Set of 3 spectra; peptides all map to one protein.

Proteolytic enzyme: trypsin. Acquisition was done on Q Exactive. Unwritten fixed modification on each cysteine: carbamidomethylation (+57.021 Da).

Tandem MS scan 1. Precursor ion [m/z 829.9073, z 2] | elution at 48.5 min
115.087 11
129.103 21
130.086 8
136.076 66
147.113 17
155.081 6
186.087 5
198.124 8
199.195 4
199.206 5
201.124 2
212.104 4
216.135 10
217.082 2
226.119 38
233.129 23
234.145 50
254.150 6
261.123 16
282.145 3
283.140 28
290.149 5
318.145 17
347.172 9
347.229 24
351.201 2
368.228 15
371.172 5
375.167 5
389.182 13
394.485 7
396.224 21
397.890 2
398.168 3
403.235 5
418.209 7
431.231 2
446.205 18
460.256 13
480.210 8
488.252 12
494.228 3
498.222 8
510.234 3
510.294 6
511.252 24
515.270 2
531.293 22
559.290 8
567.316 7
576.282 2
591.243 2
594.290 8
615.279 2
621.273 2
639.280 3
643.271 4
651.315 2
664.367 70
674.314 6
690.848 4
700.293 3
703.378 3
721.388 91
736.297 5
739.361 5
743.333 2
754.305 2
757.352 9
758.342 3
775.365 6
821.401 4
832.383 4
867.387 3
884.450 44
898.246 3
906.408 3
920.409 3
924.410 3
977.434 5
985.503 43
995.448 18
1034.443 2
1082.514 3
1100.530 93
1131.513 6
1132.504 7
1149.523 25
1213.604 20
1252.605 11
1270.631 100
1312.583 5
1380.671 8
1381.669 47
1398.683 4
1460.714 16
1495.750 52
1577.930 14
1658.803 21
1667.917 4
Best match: YPQGIDTYGPGYISK
Confidence in the match: 0.99
Labelled peaks:
y1-18: 129.103
y1-17: 130.086
imm. Y: 136.076
y1: 147.113
internal GP: 155.081
internal QG: 186.087
internal PQ-28: 198.124
internal IS: 201.124
internal GPG: 212.104
y2-18: 216.135
internal DT: 217.082
internal PQ: 226.119
a2: 233.129
y2: 234.145
b2: 261.123
internal PQG: 283.140
internal YGP: 318.145
y3: 347.229
b3-18: 371.172
internal YGPG: 375.167
b3: 389.182
internal PQGI: 396.224
a4: 418.209
internal PGYI: 431.231
b4: 446.205
y4: 510.294
internal PQGID: 511.252
a5: 531.293
b5: 559.290
y5: 567.316
y6: 664.367
b6: 674.314
y13-18^2: 690.848
y7-18: 703.378
y7: 721.388
y14-18^2: 739.361
b7-18: 757.352
b7-17: 758.342
b7: 775.365
precursor-17^2: 821.401
y8: 884.450
b8-18: 920.409
b9-18: 977.434
y9: 985.503
b9: 995.448
y10-18: 1082.514
y10: 1100.530
b11-18: 1131.513
b11-17: 1132.504
b11: 1149.523
y11: 1213.604
y12: 1270.631
b12: 1312.583
y13-18: 1380.671
y13-17: 1381.669
y13: 1398.683
y14: 1495.750
precursor: 1658.803

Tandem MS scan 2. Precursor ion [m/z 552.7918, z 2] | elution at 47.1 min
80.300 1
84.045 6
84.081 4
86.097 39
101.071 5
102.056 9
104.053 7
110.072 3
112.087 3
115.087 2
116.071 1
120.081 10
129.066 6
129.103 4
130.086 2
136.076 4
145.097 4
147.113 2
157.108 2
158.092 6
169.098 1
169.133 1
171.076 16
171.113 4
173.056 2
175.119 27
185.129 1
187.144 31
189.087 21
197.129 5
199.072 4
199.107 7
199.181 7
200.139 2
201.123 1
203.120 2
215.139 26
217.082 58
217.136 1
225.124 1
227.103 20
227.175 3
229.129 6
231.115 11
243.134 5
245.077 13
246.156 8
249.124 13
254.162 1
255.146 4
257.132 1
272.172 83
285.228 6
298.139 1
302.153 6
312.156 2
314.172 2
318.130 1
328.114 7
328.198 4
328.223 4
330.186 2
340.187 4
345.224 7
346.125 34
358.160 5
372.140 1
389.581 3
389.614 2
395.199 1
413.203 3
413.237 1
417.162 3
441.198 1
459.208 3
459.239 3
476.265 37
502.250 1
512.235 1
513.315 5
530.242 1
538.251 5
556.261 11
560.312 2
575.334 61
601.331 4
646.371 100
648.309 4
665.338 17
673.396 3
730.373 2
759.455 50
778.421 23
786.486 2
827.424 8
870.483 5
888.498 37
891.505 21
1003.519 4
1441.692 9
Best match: TDELAVMVAR
Confidence in the match: 0.99
Labelled peaks:
imm. E-18: 84.045
imm. L/I: 86.097
imm. E: 102.056
imm. M: 104.053
imm. R-17: 112.087
y1-18: 157.108
y1-17: 158.092
internal AV: 171.113
y1: 175.119
internal LA: 185.129
a2: 189.087
b2-18: 199.072
internal VM-28: 203.120
b2: 217.082
internal EL-18: 225.124
y2-17: 229.129
internal VM: 231.115
internal EL: 243.134
internal DE: 245.077
y2: 246.156
internal AVM: 302.153
internal ELA: 314.172
a3: 318.130
b3-18: 328.114
y3-17: 328.198
internal VMV: 330.186
y3: 345.224
b3: 346.125
internal DEL: 358.160
internal ELAV: 413.237
b4-18: 441.198
b4: 459.208
y4-17: 459.239
y4: 476.265
a5: 502.250
b5-18: 512.235
b5: 530.242
y5: 575.334
y6: 646.371
y7: 759.455
y8-18: 870.483
y8: 888.498
y9: 1003.519
Probably co-isolated: TLIINGVGYR (2+, m/z 553.32): b2 215.139, b3 328.223, y6 665.338, y7 778.421, y8 891.505

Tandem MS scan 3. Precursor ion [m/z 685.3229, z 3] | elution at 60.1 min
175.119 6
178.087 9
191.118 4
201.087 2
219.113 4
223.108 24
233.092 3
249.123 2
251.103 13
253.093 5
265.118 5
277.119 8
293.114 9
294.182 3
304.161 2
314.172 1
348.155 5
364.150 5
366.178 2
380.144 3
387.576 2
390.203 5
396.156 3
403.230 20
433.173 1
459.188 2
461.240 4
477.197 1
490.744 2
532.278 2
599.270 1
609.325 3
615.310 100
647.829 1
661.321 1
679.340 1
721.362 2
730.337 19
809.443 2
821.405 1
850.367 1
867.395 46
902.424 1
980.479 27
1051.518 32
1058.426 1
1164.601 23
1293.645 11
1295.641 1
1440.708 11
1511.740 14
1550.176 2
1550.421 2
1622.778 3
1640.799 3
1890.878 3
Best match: YSYEAFELALHDPDVER
Confidence in the match: 0.99
Labelled peaks:
y1: 175.119
internal AF-28: 191.118
internal EA: 201.087
internal AF: 219.113
a2: 223.108
b2-18: 233.092
internal FE-28: 249.123
b2: 251.103
internal HD: 253.093
internal YE-28: 265.118
internal FE: 277.119
internal YE: 293.114
y2: 304.161
internal ELA: 314.172
internal EAF: 348.155
internal YEA: 364.150
internal LHD: 366.178
internal SYE: 380.144
internal FEL: 390.203
b3-18: 396.156
y3: 403.230
internal AFEL: 461.240
internal EAFE: 477.197
y8^2: 490.744
y5: 615.310
y6: 730.337
y7-17: 850.367
y7: 867.395
y15^2: 902.424
y8: 980.479
y9: 1051.518
y10: 1164.601
y11: 1293.645
y12: 1440.708
y13: 1511.740
y14-18: 1622.778
y14: 1640.799
y16: 1890.878

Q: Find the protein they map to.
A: Formate acetyltransferase (pflB, A0AAE6IX37, Treponema phagedenis).

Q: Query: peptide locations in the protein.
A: YPQGIDTYGPGYISK (73-87), YSYEAFELALHDPDVER (495-511), TDELAVMVAR (564-573).

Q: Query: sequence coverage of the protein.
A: Out of 746 residues, 42; that is 6%.